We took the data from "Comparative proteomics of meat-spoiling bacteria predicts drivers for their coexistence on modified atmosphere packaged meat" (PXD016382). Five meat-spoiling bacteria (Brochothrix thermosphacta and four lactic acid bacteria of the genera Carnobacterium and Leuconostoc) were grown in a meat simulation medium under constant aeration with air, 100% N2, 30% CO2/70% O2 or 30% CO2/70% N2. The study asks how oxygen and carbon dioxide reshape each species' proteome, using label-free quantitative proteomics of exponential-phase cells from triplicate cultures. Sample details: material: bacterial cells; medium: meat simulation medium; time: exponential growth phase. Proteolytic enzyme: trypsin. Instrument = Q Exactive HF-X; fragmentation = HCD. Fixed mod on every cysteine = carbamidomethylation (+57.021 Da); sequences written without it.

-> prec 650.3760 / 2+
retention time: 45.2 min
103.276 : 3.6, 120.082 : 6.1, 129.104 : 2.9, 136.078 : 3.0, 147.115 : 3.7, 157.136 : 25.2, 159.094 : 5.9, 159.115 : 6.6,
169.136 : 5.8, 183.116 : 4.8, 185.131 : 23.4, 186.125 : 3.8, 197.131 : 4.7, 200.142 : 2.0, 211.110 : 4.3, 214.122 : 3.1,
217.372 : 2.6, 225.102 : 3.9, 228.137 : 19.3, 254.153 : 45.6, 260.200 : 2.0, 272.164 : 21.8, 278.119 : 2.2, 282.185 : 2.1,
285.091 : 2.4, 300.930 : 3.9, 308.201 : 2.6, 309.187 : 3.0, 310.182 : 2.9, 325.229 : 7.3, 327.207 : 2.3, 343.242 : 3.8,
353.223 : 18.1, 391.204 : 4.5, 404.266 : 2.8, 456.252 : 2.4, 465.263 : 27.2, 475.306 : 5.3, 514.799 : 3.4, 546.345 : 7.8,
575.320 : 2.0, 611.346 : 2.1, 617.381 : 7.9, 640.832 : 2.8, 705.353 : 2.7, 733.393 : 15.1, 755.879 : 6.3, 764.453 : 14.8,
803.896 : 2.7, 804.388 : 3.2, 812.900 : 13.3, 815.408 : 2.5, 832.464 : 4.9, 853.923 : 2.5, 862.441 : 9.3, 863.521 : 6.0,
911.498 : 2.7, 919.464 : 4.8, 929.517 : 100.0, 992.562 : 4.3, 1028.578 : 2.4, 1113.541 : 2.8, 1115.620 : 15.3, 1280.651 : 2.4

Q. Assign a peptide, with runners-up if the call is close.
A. AISVPVGTETLGR, high

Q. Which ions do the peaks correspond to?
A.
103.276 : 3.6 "?", 120.082 : 6.1 "?", 129.104 : 2.9 "?", 136.078 : 3.0 "?", 147.115 : 3.7 "?", 157.136 : 25.2 "a2", 159.094 : 5.9 "?", 159.115 : 6.6 "?",
169.136 : 5.8 "internal VP-CO", 183.116 : 4.8 "?", 185.131 : 23.4 "b2", 186.125 : 3.8 "?", 197.131 : 4.7 "internal VP", 200.142 : 2.0 "?", 211.110 : 4.3 "?", 214.122 : 3.1 "?",
217.372 : 2.6 "?", 225.102 : 3.9 "?", 228.137 : 19.3 "?", 254.153 : 45.6 "b3-H2O", 260.200 : 2.0 "?", 272.164 : 21.8 "b3", 278.119 : 2.2 "?", 282.185 : 2.1 "?",
285.091 : 2.4 "?", 300.930 : 3.9 "?", 308.201 : 2.6 "?", 309.187 : 3.0 "?", 310.182 : 2.9 "?", 325.229 : 7.3 "?", 327.207 : 2.3 "?", 343.242 : 3.8 "?",
353.223 : 18.1 "b4-H2O", 391.204 : 4.5 "?", 404.266 : 2.8 "?", 456.252 : 2.4 "y9-H2O(2+)", 465.263 : 27.2 "y9(2+)", 475.306 : 5.3 "?", 514.799 : 3.4 "y10(2+)", 546.345 : 7.8 "?",
575.320 : 2.0 "y5", 611.346 : 2.1 "?", 617.381 : 7.9 "?", 640.832 : 2.8 "?", 705.353 : 2.7 "?", 733.393 : 15.1 "y7", 755.879 : 6.3 "?", 764.453 : 14.8 "?",
803.896 : 2.7 "?", 804.388 : 3.2 "?", 812.900 : 13.3 "?", 815.408 : 2.5 "?", 832.464 : 4.9 "y8", 853.923 : 2.5 "?", 862.441 : 9.3 "?", 863.521 : 6.0 "?",
911.498 : 2.7 "?", 919.464 : 4.8 "?", 929.517 : 100.0 "y9", 992.562 : 4.3 "?", 1028.578 : 2.4 "y10", 1113.541 : 2.8 "?", 1115.620 : 15.3 "y11", 1280.651 : 2.4 "?"
Probable second peptide in the scan: INVNTECQEVFAAATRK, charge 3, m/z 651.00; its peaks: 147.12 [y1], 228.14 [b2], 327.21 [b3], 404.27 [y3], 475.31 [y4], 546.35 [y5], 617.38 [y6], 764.45 [y7], 863.52 [y8], 992.56 [y9], 1280.65 [y11]